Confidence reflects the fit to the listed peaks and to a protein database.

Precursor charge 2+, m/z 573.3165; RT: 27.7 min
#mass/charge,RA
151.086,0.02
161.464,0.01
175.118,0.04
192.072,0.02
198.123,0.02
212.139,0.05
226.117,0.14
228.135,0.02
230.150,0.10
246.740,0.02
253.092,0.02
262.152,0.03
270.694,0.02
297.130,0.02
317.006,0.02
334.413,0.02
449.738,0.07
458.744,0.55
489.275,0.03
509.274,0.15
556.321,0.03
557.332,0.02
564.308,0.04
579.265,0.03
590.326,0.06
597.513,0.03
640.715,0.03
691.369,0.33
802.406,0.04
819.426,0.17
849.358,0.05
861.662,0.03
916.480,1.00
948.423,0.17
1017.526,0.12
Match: KTPQTTNLSR
Conf.: 0.99
PTMs: none | Formula: C47H84N16O17 | Calculated monoisotopic mass: 1144.6200 Da | Precursor mass error: -1.4 ppm | Intensity explained: 84% | Bonds covered: 8 of 9 | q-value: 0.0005 | Neutral mass: 1144.618 Da | Residues the ladder does not order: N7-L8
Interpreted peaks: {"y1": 175.12, "y2": 262.15, "y4": 489.28, "y5": 590.33, "y6": 691.37, "y7": 819.43, "y8": 916.48, "y8++": 458.74, "y9": 1017.53, "y9++": 509.27, "b2": 230.15, "y7-NH3": 802.41, "y8-H2O++": 449.74, "b2-H2O": 212.14, "precursor-H2O++": 564.31, "internal PQ-CO": 198.12, "internal PQ": 226.12, "internal NL": 228.14}

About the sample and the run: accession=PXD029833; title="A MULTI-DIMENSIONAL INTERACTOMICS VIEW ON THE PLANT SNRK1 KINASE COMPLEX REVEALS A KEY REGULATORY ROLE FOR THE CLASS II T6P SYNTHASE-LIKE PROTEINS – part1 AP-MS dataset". Species sampled: Arabidopsis thaliana. Enzyme used for proteolysis: trypsin.